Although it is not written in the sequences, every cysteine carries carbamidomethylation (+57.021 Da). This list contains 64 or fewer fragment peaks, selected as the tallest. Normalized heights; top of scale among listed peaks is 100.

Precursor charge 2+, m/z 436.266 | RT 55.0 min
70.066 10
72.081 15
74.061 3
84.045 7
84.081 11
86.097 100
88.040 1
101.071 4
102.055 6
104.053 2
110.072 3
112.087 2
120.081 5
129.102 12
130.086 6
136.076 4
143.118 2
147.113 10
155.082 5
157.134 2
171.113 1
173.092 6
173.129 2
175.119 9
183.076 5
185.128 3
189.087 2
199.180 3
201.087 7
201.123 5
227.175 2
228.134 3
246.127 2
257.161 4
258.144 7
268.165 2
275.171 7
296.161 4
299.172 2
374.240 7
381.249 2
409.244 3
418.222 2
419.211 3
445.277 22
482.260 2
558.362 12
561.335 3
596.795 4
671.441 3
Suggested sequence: EALLAVQK, 0.99
Modifications: none | Molecular formula: C39H70N10O12 | Monoisotopic mass: 870.5175 Da | Intensity explained: 79% | Protein: V-type proton ATPase subunit H (NEMVEDRAFT_v1g164874, A7S0D1) | Location: 426-433
Annotated peaks: y1+ = 147.113, y2+ = 275.171, y3+ = 374.240, y4+ = 445.277, y5+ = 558.362, y6+ = 671.441, b2+ = 201.087, y1-H2O+ = 129.102, y1-NH3+ = 130.086, y2-H2O+ = 257.161, y2-NH3+ = 258.144, b2-H2O+ = 183.076, b3-H2O+ = 296.161, b4-H2O+ = 409.244, a1+ = 102.055, a2+ = 173.092, int AV-CO = 143.118, int AL-CO = 157.134, int AV = 171.113, int AL = 185.128, int LL-CO = 199.180, int LL = 227.175, int VQ = 228.134, int AVQ = 299.172, immonium V = 72.081, immonium E-H2O = 84.045, immonium K-NH3 = 84.081, immonium L/I = 86.097, immonium Q = 101.071

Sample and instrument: Sample origin: Nematostella vectensis. The protein sample was treated with trypsin for digestion. Instrument: Q Exactive, HCD.